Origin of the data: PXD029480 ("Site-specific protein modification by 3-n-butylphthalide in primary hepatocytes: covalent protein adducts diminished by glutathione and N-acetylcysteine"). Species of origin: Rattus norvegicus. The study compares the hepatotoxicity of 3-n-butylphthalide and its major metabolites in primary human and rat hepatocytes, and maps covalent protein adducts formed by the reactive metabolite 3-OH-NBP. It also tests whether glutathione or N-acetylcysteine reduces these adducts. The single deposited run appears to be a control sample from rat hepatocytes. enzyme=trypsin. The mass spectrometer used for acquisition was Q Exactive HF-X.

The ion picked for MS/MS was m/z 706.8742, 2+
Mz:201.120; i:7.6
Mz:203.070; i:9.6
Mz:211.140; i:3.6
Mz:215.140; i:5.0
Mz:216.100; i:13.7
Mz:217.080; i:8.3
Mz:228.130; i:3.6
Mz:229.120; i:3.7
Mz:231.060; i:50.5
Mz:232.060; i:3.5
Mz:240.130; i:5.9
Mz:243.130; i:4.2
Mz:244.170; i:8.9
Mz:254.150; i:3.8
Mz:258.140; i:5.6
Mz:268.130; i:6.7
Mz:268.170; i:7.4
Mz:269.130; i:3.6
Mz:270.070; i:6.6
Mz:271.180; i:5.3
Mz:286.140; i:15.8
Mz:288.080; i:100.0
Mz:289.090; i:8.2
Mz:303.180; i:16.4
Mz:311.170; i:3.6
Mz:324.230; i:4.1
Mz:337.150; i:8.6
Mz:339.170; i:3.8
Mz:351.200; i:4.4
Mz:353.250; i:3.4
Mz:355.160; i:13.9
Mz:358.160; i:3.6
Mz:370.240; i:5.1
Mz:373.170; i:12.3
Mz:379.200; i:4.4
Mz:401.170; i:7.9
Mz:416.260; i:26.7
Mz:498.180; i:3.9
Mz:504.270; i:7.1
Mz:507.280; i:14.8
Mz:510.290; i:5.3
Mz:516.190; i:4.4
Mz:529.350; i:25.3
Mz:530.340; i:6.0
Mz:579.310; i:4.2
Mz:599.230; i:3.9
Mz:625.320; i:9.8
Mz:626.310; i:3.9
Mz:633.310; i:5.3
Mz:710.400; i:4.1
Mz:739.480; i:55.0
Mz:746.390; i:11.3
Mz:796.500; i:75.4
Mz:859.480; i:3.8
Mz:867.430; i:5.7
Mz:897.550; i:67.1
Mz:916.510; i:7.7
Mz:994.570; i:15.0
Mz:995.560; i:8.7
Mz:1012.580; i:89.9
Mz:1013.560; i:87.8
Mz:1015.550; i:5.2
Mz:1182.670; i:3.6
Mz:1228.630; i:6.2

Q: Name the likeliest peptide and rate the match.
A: DDGLDTGPILLQR
Assignment confidence: firm, 99%

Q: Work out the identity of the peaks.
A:
mz,ion
203.07,a2
217.08,int. DT
231.06,b2
270.07,b3-H2O
286.14,int. DGL
288.08,b3
303.18,y2
370.24,y6^2
373.17,a4
401.17,b4
416.26,y3
498.18,b5-H2O
516.19,b5
529.35,y4
599.23,b6-H2O
739.48,y6
796.50,y7
897.55,y8
994.57,y9-H2O
995.56,y9-NH3
1012.58,y9
1182.67,y11

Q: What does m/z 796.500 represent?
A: m/z 796.500 is y7: the last 7 residues (GPILLQR), charge 1+.

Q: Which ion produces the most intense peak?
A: The annotation at m/z 288.080 is b3, which stands for the first 3 residues (DDG), charge 1+.

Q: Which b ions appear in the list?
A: b2, b3, b4 and b5.

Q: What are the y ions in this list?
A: y2, y3, y4, y6, y7, y8, y9 and y11.